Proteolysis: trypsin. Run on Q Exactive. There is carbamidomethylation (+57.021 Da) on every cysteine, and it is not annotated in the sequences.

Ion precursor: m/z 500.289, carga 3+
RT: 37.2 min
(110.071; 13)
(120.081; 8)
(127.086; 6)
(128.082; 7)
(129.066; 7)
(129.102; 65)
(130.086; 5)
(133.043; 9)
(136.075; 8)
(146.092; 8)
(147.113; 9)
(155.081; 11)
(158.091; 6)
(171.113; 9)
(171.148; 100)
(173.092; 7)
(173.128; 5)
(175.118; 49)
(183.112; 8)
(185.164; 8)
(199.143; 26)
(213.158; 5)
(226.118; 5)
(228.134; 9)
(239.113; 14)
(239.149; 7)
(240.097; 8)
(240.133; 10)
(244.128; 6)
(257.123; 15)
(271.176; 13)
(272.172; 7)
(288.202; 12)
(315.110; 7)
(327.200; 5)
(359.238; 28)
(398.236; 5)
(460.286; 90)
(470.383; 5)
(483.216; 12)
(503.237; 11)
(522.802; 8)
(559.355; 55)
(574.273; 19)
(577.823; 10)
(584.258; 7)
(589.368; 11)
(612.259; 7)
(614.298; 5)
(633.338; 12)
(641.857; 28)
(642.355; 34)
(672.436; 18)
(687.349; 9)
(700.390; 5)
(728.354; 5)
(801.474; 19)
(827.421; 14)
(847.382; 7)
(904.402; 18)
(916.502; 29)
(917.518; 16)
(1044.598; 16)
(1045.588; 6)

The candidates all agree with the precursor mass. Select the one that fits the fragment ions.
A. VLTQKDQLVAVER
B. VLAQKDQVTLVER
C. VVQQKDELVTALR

C, that is, VVQQKDELVTALR.

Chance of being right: 0.99
Assigned peaks: int TA-H2O at 155.081, y1-NH3 at 158.091, a2 at 171.148, int TA at 173.092, y1 at 175.118, int LV-CO at 185.164, b2 at 199.143, int LV at 213.158, int VQ at 228.134, int KD at 244.128, int QQ at 257.123, y2-NH3 at 271.176, y2 at 288.202, b3 at 327.200, y3 at 359.238, y4 at 460.286, y9^2 at 522.802, y5 at 559.355, y10-H2O^2 at 577.823, y11-H2O^2 at 641.857, y11-H2O^2 13C at 642.355, y6 at 672.436, y12^2 at 700.390, y7 at 801.474, b7 at 827.421, y8 at 916.502, y9 at 1044.598